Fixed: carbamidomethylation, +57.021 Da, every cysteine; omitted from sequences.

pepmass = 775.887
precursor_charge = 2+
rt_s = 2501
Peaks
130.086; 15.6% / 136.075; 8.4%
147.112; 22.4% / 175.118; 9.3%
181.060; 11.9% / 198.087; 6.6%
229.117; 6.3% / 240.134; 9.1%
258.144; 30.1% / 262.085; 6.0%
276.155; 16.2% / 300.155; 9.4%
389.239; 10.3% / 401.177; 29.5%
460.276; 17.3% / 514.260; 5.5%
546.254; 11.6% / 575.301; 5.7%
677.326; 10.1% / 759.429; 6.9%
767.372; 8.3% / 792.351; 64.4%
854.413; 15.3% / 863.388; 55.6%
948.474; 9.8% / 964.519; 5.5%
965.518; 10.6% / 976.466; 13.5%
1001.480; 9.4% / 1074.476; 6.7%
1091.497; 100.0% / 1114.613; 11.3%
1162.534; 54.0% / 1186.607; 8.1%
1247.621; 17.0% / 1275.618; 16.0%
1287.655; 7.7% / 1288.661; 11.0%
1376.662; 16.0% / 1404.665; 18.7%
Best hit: REDIYDAIDALEK, 99%
Elemental formula: C67H107N17O25
Calculated mass: 1549.7624 Da
Order taken from the database: R1-D3
What each peak is:
130.086 y1-NH3+
136.075 Imm-Y
147.112 y1+
229.117 internal DI
258.144 y2-H2O+
276.155 y2+
300.155 internal DAI
389.239 y3+
401.177 b3+
460.276 y4+
514.260 b4+
546.254 b9++
575.301 y5+
677.326 b5+
759.429 y7+
767.372 parent-NH3++
792.351 b6+
863.388 b7+
948.474 a8+
976.466 b8+
1074.476 b9-NH3+
1091.497 b9+
1162.534 b10+
1247.621 y11-H2O+
1275.618 b11+
1376.662 y12-H2O+
1404.665 b12+

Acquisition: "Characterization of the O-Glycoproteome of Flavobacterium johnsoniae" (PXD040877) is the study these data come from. This one is from Flavobacterium johnsoniae UW101. Experimental condition: strain: UW101; extract: SDS-PAGE gel bands, trypsin digest. Peptides were produced with trypsin as the protease. Measurements were performed with Orbitrap Fusion Lumos as the instrument.